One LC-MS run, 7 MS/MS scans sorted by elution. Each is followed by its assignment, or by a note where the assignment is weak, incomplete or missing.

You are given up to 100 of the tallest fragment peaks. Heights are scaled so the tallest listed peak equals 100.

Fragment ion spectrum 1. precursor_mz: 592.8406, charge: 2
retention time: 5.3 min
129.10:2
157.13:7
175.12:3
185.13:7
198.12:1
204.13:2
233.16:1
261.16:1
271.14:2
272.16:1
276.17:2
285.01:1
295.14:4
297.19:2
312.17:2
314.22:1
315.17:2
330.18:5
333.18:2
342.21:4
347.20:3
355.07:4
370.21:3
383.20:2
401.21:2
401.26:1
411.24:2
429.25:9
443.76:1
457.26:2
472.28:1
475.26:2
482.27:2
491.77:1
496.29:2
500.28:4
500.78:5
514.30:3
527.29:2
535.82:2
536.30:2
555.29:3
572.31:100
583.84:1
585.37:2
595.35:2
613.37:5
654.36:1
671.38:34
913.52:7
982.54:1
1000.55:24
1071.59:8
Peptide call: IASK[GG]VPQATR
Chance of being right: 99%
Mods: a diglycine remnant of ubiquitin on K4; Elemental formula: C50H89N17O16; Theoretical neutral mass: 1183.6673 Da; Precursor mass error: -0.6 ppm; Share of listed intensity explained: 87%; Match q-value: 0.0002; Taxon: Mus musculus
Interpreted peaks: a2 at 157.13, y1 at 175.12, b2 at 185.13, b3 at 272.16, y2 at 276.17, internal K[GG]V-CO at 314.22, y3-NH3 at 330.18, internal K[GG]V at 342.21, y3 at 347.20, internal ASK[GG] at 401.21, internal SK[GG]V at 429.25, y7²⁺ at 457.26, y4 at 475.26, y8-H2O²⁺ at 491.77, b4-H2O at 496.29, internal ASK[GG]V at 500.28, y8²⁺ at 500.78, b4 at 514.30, y9-H2O²⁺ at 527.29, y9²⁺ at 536.30, y5-NH3 at 555.29, y5 at 572.31, precursor-H2O²⁺ at 583.84, a5 at 585.37, b5-H2O at 595.35, b5 at 613.37, y6-NH3 at 654.36, y6 at 671.38, y7 at 913.52, y8-H2O at 982.54, y8 at 1000.55, y9 at 1071.59

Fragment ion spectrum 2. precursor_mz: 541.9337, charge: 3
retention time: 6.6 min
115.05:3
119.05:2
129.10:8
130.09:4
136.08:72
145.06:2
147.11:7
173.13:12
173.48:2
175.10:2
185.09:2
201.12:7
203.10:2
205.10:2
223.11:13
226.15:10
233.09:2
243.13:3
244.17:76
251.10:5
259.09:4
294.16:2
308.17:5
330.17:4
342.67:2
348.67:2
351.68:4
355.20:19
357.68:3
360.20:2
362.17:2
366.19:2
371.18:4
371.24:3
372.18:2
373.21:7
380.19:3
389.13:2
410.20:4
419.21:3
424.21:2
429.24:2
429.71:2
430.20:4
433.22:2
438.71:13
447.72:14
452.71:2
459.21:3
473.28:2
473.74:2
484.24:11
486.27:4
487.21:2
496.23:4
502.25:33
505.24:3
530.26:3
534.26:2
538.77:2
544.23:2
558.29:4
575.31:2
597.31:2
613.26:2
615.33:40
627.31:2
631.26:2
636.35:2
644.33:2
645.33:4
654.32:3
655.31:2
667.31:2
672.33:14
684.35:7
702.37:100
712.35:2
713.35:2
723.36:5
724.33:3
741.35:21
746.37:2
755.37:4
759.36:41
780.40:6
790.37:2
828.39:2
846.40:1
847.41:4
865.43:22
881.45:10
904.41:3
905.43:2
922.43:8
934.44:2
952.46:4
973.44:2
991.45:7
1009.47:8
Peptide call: KK[GG]DEGSYSLEEPK
Chance of being right: 80%
Not ruled out: K[GG]KDEGSYSLEEPK [15%]
The doubt is over which residue is modified.
Taxon: Mus musculus
Interpreted peaks (first sequence): y1-H2O at 129.10, y1-NH3 at 130.09, imm. Y at 136.08, internal GS at 145.06, y1 at 147.11, internal SL-CO at 173.13, internal SL at 201.12, internal SY-CO at 223.11, y2-H2O at 226.15, internal SY-H2O at 233.09, internal LE at 243.13, y2 at 244.17, internal SY at 251.10, internal EE at 259.09, internal SLE at 330.17, y3-H2O at 355.20, b6-H2O²⁺ at 371.18, b2 at 371.24, internal LEE at 372.18, y3 at 373.21, b6²⁺ at 380.19, internal DEGS at 389.13, y7-H2O²⁺ at 424.21, y7²⁺ at 433.22, b7-H2O²⁺ at 452.71, internal SLEE at 459.21, y4-H2O at 484.24, b3 at 486.27, b8-H2O²⁺ at 496.23, y4 at 502.25, b8²⁺ at 505.24, internal K[GG]DEG at 544.23, y5 at 615.33, b5-H2O at 654.32, b5-NH3 at 655.31, b5 at 672.33, y6-H2O at 684.35, y6 at 702.37, b6-H2O at 741.35, b6 at 759.36, y7-H2O at 847.41, y7 at 865.43, b7-H2O at 904.41, b7 at 922.43, y8-H2O at 934.44, y8 at 952.46, b8-H2O at 991.45, b8 at 1009.47

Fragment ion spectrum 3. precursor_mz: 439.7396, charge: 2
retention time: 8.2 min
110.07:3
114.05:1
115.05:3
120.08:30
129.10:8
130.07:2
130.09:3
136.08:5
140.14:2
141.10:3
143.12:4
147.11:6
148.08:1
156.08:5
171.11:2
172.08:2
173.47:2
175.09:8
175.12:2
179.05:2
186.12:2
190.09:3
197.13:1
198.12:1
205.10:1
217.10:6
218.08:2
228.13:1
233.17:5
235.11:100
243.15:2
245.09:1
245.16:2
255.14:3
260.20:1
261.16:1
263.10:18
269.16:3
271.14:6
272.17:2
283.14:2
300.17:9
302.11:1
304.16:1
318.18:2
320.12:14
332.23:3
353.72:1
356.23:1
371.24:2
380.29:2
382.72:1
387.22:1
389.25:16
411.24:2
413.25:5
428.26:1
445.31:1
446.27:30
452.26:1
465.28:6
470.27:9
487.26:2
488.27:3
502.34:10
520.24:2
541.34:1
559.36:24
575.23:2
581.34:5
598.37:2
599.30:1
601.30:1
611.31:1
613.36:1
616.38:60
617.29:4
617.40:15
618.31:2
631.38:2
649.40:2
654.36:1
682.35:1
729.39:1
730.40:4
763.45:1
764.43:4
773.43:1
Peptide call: DFGLGK[GG]K
Chance of being right: 99%
Mods: a diglycine remnant of ubiquitin on K6; Elemental formula: C39H63N11O12; Theoretical neutral mass: 877.4658 Da; Precursor mass error: -1.3 ppm; Share of listed intensity explained: 67%; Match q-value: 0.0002; Taxon: Mus musculus
Interpreted peaks: imm. F at 120.08, y1-H2O at 129.10, y1-NH3 at 130.09, internal GL-CO at 143.12, y1 at 147.11, internal GL at 171.11, internal FG at 205.10, internal GLG at 228.13, a2 at 235.11, b2-H2O at 245.09, b2 at 263.10, internal GK[GG]-CO at 272.17, internal GK[GG] at 300.17, b3-H2O at 302.11, b3 at 320.12, y2-H2O at 371.24, y2 at 389.25, internal LGK[GG] at 413.25, y3-H2O at 428.26, y3 at 446.27, internal GLGK[GG] at 470.27, y4-H2O at 541.34, y4 at 559.36, y5 at 616.38, y6 at 763.45

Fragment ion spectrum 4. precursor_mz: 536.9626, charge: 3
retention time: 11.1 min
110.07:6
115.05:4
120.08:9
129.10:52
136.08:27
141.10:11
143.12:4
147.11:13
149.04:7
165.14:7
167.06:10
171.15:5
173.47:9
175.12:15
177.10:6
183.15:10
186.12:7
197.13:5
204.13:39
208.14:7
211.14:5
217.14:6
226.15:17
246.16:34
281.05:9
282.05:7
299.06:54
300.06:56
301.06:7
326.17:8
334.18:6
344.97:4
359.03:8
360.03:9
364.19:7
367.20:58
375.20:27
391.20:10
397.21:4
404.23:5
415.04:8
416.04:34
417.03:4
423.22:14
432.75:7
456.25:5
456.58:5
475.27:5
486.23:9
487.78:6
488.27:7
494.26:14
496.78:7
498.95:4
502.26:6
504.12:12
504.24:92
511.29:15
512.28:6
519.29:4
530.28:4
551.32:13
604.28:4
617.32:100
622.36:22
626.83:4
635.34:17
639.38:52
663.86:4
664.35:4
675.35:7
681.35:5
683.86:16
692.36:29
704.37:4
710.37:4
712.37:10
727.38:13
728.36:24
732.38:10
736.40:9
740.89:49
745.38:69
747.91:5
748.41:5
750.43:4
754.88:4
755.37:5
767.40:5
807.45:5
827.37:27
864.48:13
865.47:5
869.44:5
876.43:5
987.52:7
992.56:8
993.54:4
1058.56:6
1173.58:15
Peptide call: KPPLDAK[GG]QIEEAR
Chance of being right: 99%
Mods: a diglycine remnant of ubiquitin on K7; Elemental formula: C69H117N21O23; Theoretical neutral mass: 1607.8631 Da; Precursor mass error: +1.8 ppm; Share of listed intensity explained: 45%; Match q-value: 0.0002
Interpreted peaks: y1 at 175.12, internal PL-CO at 183.15, b2-H2O at 208.14, internal PL at 211.14, b2 at 226.15, y2 at 246.16, internal PLD at 326.17, y6-H2O²⁺ at 364.19, y3 at 375.20, internal PLDA at 397.21, internal PPLD at 423.22, b7²⁺ at 432.75, y4-H2O at 486.23, b8-H2O²⁺ at 487.78, y7²⁺ at 494.26, b8²⁺ at 496.78, y4 at 504.24, b5 at 551.32, y5 at 617.32, b6 at 622.36, y11²⁺ at 692.36, y6-H2O at 727.38, y6-NH3 at 728.36, y12-NH3²⁺ at 732.38, internal PPLDAK[GG] at 736.40, y12²⁺ at 740.89, y6 at 745.38, internal PLDAK[GG]Q at 767.40, y7 at 987.52, y8 at 1058.56, y9 at 1173.58

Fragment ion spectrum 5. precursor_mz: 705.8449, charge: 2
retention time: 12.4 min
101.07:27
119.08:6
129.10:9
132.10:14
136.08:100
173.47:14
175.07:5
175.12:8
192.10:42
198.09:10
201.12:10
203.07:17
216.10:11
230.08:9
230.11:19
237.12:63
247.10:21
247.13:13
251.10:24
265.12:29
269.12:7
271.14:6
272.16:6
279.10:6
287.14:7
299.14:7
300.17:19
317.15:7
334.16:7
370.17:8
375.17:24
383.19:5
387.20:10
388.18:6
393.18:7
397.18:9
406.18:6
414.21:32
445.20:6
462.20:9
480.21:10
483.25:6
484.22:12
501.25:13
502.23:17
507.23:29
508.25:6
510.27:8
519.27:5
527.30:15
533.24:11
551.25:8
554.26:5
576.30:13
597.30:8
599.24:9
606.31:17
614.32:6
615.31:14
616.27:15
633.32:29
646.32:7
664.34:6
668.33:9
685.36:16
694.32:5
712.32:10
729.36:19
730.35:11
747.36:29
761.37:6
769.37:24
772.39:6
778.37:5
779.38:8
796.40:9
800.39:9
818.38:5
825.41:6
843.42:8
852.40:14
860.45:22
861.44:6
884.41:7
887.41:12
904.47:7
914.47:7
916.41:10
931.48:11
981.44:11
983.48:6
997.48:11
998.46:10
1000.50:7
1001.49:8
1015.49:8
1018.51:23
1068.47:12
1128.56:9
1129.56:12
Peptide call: YTQSALNGK[GG]SDI
Chance of being right: 99%
Mods: a diglycine remnant of ubiquitin on K9; Elemental formula: C59H95N17O23; Theoretical neutral mass: 1409.6787 Da; Precursor mass error: -2.4 ppm; Share of listed intensity explained: 59%; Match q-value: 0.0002; Taxon: Mus musculus
Interpreted peaks: imm. Q at 101.07, y1 at 132.10, imm. Y at 136.08, internal SD-CO at 175.07, internal QS-H2O at 198.09, internal SD at 203.07, internal QS at 216.10, internal TQ at 230.11, a2 at 237.12, b2-H2O at 247.10, y2 at 247.13, b2 at 265.12, internal QSA-H2O at 269.12, internal SAL at 272.16, internal QSA at 287.14, internal TQS-H2O at 299.14, internal GK[GG] at 300.17, internal TQS at 317.15, y3 at 334.16, b3-H2O at 375.17, internal GK[GG]S at 387.20, internal TQSA at 388.18, b3 at 393.18, internal NGK[GG] at 414.21, internal K[GG]SD at 445.20, b4-H2O at 462.20, b4 at 480.21, y9-NH3²⁺ at 501.25, internal GK[GG]SD at 502.23, internal LNGK[GG] at 527.30, b5-H2O at 533.24, b5 at 551.25, y4 at 576.30, y5-H2O at 615.31, y5 at 633.32, b6-H2O at 646.32, y6-H2O at 729.36, y6 at 747.36, b7 at 778.37, y7-NH3 at 843.42, y7 at 860.45, y8-NH3 at 914.47, y8 at 931.48, y9-H2O at 1000.50, y9-NH3 at 1001.49, y9 at 1018.51, y10-H2O at 1128.56, y10-NH3 at 1129.56
Likely also present: DYSEM[Oxidation]YVTC[Carbamidomethyl]AR (2+, m/z 705.79): y1 at 175.12, b2 at 279.10, y3 at 406.18, y4 at 507.23, y5 at 606.31, y6 at 769.37

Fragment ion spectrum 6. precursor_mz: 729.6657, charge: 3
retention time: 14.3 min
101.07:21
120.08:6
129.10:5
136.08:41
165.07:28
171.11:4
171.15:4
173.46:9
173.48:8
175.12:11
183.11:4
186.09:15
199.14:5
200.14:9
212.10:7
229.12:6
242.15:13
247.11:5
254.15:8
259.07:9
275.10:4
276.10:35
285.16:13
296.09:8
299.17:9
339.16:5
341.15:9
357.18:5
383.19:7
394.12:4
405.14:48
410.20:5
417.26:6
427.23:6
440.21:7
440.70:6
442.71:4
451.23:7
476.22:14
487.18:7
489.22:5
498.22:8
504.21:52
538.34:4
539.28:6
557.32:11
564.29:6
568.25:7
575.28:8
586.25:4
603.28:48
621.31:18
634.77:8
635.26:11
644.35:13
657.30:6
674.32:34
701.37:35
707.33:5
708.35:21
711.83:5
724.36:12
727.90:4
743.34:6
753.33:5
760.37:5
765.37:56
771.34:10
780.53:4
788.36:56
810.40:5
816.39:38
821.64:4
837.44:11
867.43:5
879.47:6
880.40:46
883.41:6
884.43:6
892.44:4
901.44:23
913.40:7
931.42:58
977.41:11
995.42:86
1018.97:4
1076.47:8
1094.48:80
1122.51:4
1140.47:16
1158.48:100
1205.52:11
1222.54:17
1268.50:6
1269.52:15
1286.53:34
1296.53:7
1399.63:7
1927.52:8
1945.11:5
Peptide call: M[Oxidation]QEVVANLQYDDGSGM[Oxidation]K[GG]R
Chance of being right: 99%
Mods: oxidation on M1, oxidation on M16 and a diglycine remnant of ubiquitin on K17; Elemental formula: C88H143N27O34S2; Theoretical neutral mass: 2185.9732 Da; Precursor mass error: +0.9 ppm; Share of listed intensity explained: 84%; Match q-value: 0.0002; Taxon: Mus musculus
Interpreted peaks: imm. Q at 101.07, imm. Y at 136.08, internal VA at 171.11, internal VV-CO at 171.15, y1 at 175.12, internal AN at 186.09, internal VV at 199.14, b2-CH4SO at 212.10, internal EV at 229.12, internal LQ at 242.15, b2-NH3 at 259.07, b2 at 276.10, internal VAN at 285.16, internal ANL at 299.17, internal QEV-H2O at 339.16, b3-CH4SO at 341.15, internal QEV at 357.18, y6²⁺ at 383.19, internal YDD at 394.12, b3 at 405.14, y2 at 417.26, internal ANLQ at 427.23, b4-CH4SO at 440.21, y7²⁺ at 440.70, a4 at 476.22, b4-NH3 at 487.18, y8²⁺ at 498.22, b4 at 504.21, b5-CH4SO at 539.28, y4-CH4SO at 557.32, y3 at 564.29, a5 at 575.28, b5-NH3 at 586.25, b5 at 603.28, y4 at 621.31, y10-H2O²⁺ at 634.77, y10-NH3²⁺ at 635.26, y5-CH4SO at 644.35, b6-NH3 at 657.30, b6 at 674.32, y6-CH4SO at 701.37, y5 at 708.35, b7-CH4SO at 724.36, y6 at 765.37, b7-NH3 at 771.34, b7 at 788.36, y7-CH4SO at 816.39, b8-CH4SO at 837.44, y7 at 880.40, y15-NH3²⁺ at 883.41, b8-NH3 at 884.43, b8 at 901.44, y8-CH4SO at 931.42, y8-H2O at 977.41, y8 at 995.42, y9-CH4SO at 1094.48, y9-H2O at 1140.47, y9 at 1158.48, y10-CH4SO at 1222.54, y10-NH3 at 1269.52, y10 at 1286.53, y11 at 1399.63

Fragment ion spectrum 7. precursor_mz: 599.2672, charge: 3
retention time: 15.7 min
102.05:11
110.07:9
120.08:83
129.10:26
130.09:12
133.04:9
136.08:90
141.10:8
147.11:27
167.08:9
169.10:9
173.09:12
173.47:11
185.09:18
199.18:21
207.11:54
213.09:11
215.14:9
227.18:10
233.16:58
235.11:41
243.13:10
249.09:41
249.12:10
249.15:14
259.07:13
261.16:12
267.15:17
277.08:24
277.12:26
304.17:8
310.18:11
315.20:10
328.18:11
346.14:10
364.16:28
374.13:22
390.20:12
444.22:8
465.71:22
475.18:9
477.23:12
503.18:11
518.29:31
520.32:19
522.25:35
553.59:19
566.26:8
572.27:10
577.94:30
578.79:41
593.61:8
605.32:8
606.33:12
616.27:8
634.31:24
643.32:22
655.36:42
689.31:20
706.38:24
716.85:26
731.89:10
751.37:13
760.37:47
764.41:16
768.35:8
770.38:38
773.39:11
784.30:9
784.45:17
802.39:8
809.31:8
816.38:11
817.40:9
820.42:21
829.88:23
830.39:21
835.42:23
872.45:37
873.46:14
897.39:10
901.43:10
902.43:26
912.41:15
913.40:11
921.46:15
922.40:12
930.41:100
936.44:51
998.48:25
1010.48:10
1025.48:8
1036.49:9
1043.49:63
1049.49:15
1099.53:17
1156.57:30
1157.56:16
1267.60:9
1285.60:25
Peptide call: M[Oxidation]ESFELLC[Carbamidomethyl]DHK[GG]EK
Chance of being right: 90%
Mods: oxidation on M1, carbamidomethylation on C8 and a diglycine remnant of ubiquitin on K11; Elemental formula: C75H118N20O27S2; Theoretical neutral mass: 1794.7917 Da; Precursor mass error: -6.6 ppm; Share of listed intensity explained: 53%; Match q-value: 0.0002; Taxon: Mus musculus
Interpreted peaks: imm. E at 102.05, imm. H at 110.07, imm. F at 120.08, y1-H2O at 129.10, y1-NH3 at 130.09, imm. C(cam) at 133.04, y1 at 147.11, internal LL-CO at 199.18, internal SF-CO at 207.11, b2-CH4SO at 213.09, internal EL-CO at 215.14, internal LL at 227.18, internal SF at 235.11, internal EL at 243.13, a2 at 249.09, internal FE-CO at 249.12, b2-H2O at 259.07, b2 at 277.08, internal FE at 277.12, y4²⁺ at 328.18, internal FEL at 390.20, y6²⁺ at 465.71, internal SFEL at 477.23, y3 at 518.29, y7²⁺ at 522.25, precursor-CH4SO³⁺ at 577.94, y8²⁺ at 578.79, y9-H2O²⁺ at 634.31, y9²⁺ at 643.32, y4 at 655.36, b6-CH4SO at 689.31, y10²⁺ at 716.85, y11-H2O²⁺ at 751.37, y11²⁺ at 760.37, y5 at 770.38, y6-H2O at 912.41, y6-NH3 at 913.40, y6 at 930.41, y7-H2O at 1025.48, y7 at 1043.49, y8 at 1156.57, y9-H2O at 1267.60

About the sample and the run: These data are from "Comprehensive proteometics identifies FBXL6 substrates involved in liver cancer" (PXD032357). The specimen is from Mus musculus. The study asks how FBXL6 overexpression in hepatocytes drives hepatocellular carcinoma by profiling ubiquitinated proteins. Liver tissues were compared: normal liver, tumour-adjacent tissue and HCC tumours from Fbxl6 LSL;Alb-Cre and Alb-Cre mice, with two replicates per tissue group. Experimental condition: material: liver tissue; health: tumour-adjacent tissue. Proteins were digested with trypsin. Instrument: Orbitrap Fusion; fragmentation: HCD.